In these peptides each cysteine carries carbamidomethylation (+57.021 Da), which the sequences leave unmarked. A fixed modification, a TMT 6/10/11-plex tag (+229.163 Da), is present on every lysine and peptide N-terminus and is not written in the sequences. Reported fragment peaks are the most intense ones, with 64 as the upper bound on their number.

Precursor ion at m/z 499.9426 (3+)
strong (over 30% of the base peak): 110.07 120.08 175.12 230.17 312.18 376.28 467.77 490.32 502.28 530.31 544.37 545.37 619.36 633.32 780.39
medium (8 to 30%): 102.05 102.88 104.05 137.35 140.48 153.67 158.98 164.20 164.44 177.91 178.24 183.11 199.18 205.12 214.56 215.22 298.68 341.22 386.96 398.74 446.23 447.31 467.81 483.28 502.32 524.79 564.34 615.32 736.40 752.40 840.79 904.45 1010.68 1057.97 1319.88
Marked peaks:
* 102.05 = immonium E
* 104.05 = immonium M
* 120.08 = immonium F
* 230.17 = whole tag
* 376.28 = y1
* 490.32 = y2
* 502.28 = b3
* 615.32 = b4-18
* 619.36 = y3
* 633.32 = b4
* 752.40 = a5
* 780.39 = b5
Best match: GQSMFVENK [99%]
Formula: C60[13C]8H110N14[15N]2O19S
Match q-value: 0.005
Protein match: G-protein coupled receptors family 3 profile domain-containing protein (GPRC5C, A0ABI8AC25)
Taxon: Felis catus
Observed mass: 1496.806 Da
Residues whose order the peaks leave open: G1-S3

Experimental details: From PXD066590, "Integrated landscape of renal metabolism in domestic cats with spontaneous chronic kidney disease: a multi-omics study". Derived from Felis catus. The peptides come from proteins digested with trypsin. The data come from Orbitrap Fusion Lumos.